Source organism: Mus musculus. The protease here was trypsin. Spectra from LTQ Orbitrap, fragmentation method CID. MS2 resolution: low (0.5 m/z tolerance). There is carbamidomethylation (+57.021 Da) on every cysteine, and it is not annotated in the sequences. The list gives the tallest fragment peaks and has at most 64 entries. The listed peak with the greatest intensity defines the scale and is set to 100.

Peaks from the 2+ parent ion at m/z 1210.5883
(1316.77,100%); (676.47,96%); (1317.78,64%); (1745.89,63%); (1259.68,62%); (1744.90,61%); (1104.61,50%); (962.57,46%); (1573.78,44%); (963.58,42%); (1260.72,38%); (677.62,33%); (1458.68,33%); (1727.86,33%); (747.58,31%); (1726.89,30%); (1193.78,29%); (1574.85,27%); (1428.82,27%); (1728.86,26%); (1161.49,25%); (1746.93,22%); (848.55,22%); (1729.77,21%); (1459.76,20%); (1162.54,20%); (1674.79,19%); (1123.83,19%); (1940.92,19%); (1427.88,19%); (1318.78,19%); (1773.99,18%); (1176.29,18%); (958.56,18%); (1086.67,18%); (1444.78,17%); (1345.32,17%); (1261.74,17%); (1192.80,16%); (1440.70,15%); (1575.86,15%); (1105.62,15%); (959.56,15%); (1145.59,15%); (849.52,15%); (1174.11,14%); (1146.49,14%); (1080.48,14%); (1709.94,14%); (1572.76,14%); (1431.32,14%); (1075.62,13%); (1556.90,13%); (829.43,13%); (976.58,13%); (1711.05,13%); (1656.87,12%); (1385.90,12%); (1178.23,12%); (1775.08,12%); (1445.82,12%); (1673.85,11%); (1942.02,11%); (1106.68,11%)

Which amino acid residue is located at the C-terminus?
Histidine, i.e. H.

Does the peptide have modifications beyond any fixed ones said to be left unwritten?
No, nothing to report.

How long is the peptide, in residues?
Number of residues: 23.

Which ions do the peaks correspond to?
{"676.47": "y6", "747.58": "y7", "848.55": "y8", "962.57": "y9", "1075.62": "y10", "1259.68": "y12", "1316.77": "y13", "1444.78": "y14", "1573.78": "y15", "1773.99": "y17", "1123.83": "y21++", "976.58": "b9", "1104.61": "b10", "1161.49": "b11", "1458.68": "b14", "1572.76": "b15", "1673.85": "b16", "1744.90": "b17", "1940.92": "b19", "1145.59": "y11-NH3", "1427.88": "y14-NH3", "1556.90": "y15-NH3", "829.43": "b8-H2O", "958.56": "b9-H2O", "1086.67": "b10-H2O", "1440.70": "b14-H2O", "1656.87": "b16-NH3", "1726.89": "b17-H2O", "677.62": "y6 isotope", "849.52": "y8 isotope", "1105.62": "b10 isotope", "1260.72": "y12 isotope", "1317.78": "y13 isotope", "1445.82": "y14 isotope", "1459.76": "b14 isotope", "1574.85": "y15 isotope", "1727.86": "b17-H2O isotope", "1745.89": "b17 isotope", "1775.08": "y17 isotope", "1942.02": "b19 isotope"}

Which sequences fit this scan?
SSSQEQSLEQGPSLNTAPVVQPH
Match probability: 99%
Close rivals: none close

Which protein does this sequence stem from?
Brefeldin A-inhibited guanine nucleotide-exchange protein 3 (Arfgef3, Q3UGY8), residues 1056 to 1078.